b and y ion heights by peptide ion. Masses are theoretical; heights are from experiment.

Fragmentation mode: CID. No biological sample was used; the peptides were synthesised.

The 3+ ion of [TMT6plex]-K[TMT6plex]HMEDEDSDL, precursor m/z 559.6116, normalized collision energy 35
247.129 4 y(2)+
362.747 1 b(2)++
428.267 2 b(3)++
449.188 7 y(4)+
492.789 3 b(4)++
614.823 7 b(6)++
672.337 16 b(7)++
715.853 25 b(8)++
773.366 100 b(9)++

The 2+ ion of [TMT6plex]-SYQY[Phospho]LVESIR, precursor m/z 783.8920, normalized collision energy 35
288.203 7 y(2)+
317.202 15 b(1)+
375.235 64 y(3)+
480.266 23 b(2)+
504.278 29 y(4)+
603.346 16 y(5)+
608.324 23 b(3)+
625.794 3 y(9)++
716.430 17 y(6)+
851.354 23 b(4)+
959.460 18 y(7)+
964.438 47 b(5)+
1063.506 58 b(6)+
1087.518 3 y(8)+
1192.549 100 b(7)+
1250.582 38 y(9)+
1279.581 6 b(8)+
1392.665 11 b(9)+

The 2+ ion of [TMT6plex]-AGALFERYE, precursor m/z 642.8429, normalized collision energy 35
301.207 10 b(1)+
311.124 8 y(2)+
358.229 7 b(2)+
372.172 1 y(5)++
428.714 2 y(6)++
429.266 23 b(3)+
467.225 32 y(3)+
487.785 100 b(7)++
542.350 42 b(4)+
569.316 31 b(8)++
596.267 6 y(4)+
689.418 35 b(5)+
743.336 11 y(5)+
818.461 44 b(6)+
856.420 11 y(6)+
927.457 5 y(7)+
984.479 22 y(8)+

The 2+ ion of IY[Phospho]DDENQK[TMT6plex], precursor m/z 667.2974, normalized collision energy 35
357.121 53 b(2)+
376.276 100 y(1)+
472.148 35 b(3)+
489.241 1 y(6)++
504.334 60 y(2)+
587.175 40 b(4)+
610.755 11 y(7)++
618.377 100 y(3)+
716.217 32 b(5)+
747.420 31 y(4)+
830.260 27 b(6)+
862.447 33 y(5)+
958.319 38 b(7)+
977.474 85 y(6)+
1220.503 3 y(7)+

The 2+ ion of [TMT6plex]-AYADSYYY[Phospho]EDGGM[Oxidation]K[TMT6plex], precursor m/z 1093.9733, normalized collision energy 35
376.276 8 y(1)+
464.271 10 b(2)+
535.308 11 b(3)+
580.333 4 y(3)+
637.354 67 y(4)+
644.262 1 y(8)++
650.335 90 b(4)+
737.367 12 b(5)+
752.381 22 y(5)+
826.823 2 y(11)++
862.342 2 y(12)++
881.424 6 y(6)+
900.430 16 b(6)+
943.873 2 y(13)++
1063.493 35 b(7)+
1124.453 8 y(7)+
1287.517 10 y(8)+
1306.523 11 b(8)+
1435.566 33 b(9)+
1450.580 4 y(9)+
1537.612 43 y(10)+
1550.593 100 b(10)+
1607.614 4 b(11)+
1652.639 5 y(11)+
1664.635 2 b(12)+
1723.676 4 y(12)+
1811.671 6 b(13)+
1886.739 4 y(13)+

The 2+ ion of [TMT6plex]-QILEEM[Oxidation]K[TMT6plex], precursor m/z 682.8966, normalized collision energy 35
358.229 26 b(1)+
376.276 8 y(1)+
471.313 20 b(2)+
523.311 9 y(2)+
584.397 18 b(3)+
652.354 100 y(3)+
713.440 20 b(4)+
781.396 10 y(4)+
842.482 21 b(5)+
894.480 17 y(5)+
989.518 4 b(6)+
1007.564 17 y(6)+

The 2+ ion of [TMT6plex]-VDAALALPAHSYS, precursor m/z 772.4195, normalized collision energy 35
329.239 2 b(1)+
444.266 13 b(2)+
493.204 10 y(4)+
515.303 5 b(3)+
564.241 2 y(5)+
586.340 14 b(4)+
594.851 32 b(10)++
638.367 38 b(11)++
661.294 46 y(6)+
699.424 45 b(5)+
719.898 21 b(12)++
845.415 3 y(8)+
883.545 100 b(7)+
958.499 1 y(9)+
980.598 3 b(8)+
1051.635 27 b(9)+
1100.573 5 y(11)+
1188.694 1 b(10)+
1215.600 1 y(12)+

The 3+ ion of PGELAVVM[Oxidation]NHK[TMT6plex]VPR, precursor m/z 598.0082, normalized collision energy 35
175.119 1 y(1)+
272.172 12 y(2)+
284.124 28 b(3)+
364.753 4 y(4)++
371.240 3 y(3)+
397.208 24 b(4)+
433.282 6 y(5)++
468.245 16 b(5)+
490.304 9 y(6)++
532.763 4 b(10)++
563.821 16 y(7)++
567.314 21 b(6)+
613.355 63 y(8)++
662.890 100 y(9)++
666.382 36 b(7)+
698.408 84 y(10)++
711.392 8 b(11)++
754.950 70 y(11)++
760.926 14 b(12)++
809.453 7 b(13)++
813.417 1 b(8)+
819.472 47 y(12)++
847.982 57 y(13)++

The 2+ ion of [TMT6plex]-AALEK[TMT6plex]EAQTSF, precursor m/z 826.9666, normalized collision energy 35
301.207 7 b(1)+
372.244 9 b(2)+
485.328 10 b(3)+
486.318 10 b(5)++
550.839 37 b(6)++
586.358 22 b(7)++
614.371 14 b(4)+
650.387 100 b(8)++
700.911 62 b(9)++
744.427 54 b(10)++
971.629 6 b(5)+
1039.562 17 y(7)+
1100.672 7 b(6)+
1168.605 11 y(8)+
1171.709 10 b(7)+
1281.689 7 y(9)+
1299.767 4 b(8)+
1352.726 11 y(10)+

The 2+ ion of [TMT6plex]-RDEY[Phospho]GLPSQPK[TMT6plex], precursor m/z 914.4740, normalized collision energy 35
376.276 24 y(1)+
386.271 19 b(1)+
473.328 100 y(2)+
501.298 51 b(2)+
522.242 2 b(6)++
570.768 2 b(7)++
601.387 9 y(3)+
630.341 11 b(3)+
664.328 2 y(9)++
678.313 5 b(9)++
688.419 7 y(4)+
721.842 3 y(10)++
726.840 3 b(10)++
785.472 92 y(5)+
873.371 60 b(4)+
898.556 19 y(6)+
930.392 8 b(5)+
955.577 11 y(7)+
1043.476 69 b(6)+
1140.529 4 b(7)+
1198.607 14 y(8)+
1227.561 4 b(8)+
1327.650 9 y(9)+
1355.619 45 b(9)+
1442.677 14 y(10)+
1452.672 8 b(10)+

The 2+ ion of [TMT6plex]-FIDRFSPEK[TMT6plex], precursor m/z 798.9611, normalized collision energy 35
376.276 30 y(1)+
377.239 14 b(1)+
490.323 6 b(2)+
496.790 100 y(6)++
498.279 6 b(6)++
505.318 2 y(2)+
554.303 2 y(7)++
602.371 33 y(3)+
605.350 58 b(3)+
610.845 11 y(8)++
689.403 12 y(4)+
761.451 10 b(4)+
836.472 18 y(5)+
908.519 4 b(5)+
992.573 45 y(6)+
995.551 13 b(6)+
1107.600 4 y(7)+
1220.684 5 y(8)+
1221.646 30 b(8)+